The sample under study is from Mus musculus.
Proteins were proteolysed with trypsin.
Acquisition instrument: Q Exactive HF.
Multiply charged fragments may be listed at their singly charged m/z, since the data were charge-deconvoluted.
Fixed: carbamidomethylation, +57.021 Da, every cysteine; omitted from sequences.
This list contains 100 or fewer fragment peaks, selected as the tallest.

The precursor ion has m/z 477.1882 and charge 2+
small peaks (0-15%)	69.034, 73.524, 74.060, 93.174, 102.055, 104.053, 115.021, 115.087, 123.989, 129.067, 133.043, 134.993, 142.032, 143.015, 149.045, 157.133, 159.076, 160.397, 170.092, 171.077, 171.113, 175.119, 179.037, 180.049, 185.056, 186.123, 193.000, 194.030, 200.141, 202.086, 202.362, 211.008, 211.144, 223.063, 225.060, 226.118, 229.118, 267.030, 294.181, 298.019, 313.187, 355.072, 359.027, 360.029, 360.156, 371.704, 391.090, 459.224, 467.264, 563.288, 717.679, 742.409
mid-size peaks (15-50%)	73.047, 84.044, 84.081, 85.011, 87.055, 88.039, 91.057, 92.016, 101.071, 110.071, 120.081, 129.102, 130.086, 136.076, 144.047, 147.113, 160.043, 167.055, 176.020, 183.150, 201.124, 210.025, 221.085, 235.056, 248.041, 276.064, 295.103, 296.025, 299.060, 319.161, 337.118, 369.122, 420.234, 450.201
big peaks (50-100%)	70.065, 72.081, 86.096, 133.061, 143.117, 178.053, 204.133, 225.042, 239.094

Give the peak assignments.
y1 +K at 147.113, y2 +G at 204.133, y3 +D at 319.161, y4 +M at 450.201, y5 +I at 563.288, b2 +DC at 276.064, b3 +D at 391.090, y1-H2O at 129.102, y1-NH3 at 130.086, y2-H2O at 186.123, a1 at 88.039, imm. K-NH3 at 84.081, imm. L/I at 86.096, imm. M at 104.053, imm. C(cam) at 133.043

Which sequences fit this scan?
1. DCDIMDGK	99%

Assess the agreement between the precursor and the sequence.
Theoretical m/z 477.1888; mass error -1.2 ppm.

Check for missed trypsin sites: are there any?
It has none.